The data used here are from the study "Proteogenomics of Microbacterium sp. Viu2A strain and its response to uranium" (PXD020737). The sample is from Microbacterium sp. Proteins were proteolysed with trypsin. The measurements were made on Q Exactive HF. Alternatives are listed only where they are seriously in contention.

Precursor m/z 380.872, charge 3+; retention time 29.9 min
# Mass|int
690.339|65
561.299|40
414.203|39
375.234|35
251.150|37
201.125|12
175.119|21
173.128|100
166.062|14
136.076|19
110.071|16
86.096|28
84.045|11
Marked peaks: y1 +R (175.119); y3 +IS (375.234); y5 +AD (561.299); y6 +E (690.339); y7++ +H (414.203); b2 +TV (201.125); a2 (173.128); LH internal (251.150); immonium E-H2O (84.045); immonium L/I (86.096); immonium H (110.071)
Proposed peptides:
* TVLHEADISR (confident)
Monoisotopic mass: 1139.5935 Da
Matched intensity: 92%
Backbone bonds with an ion: 6 of 9
Observed mass: 1139.594 Da
Order not fixed by the main ion series: T1-V2, A6-D7, I8-S9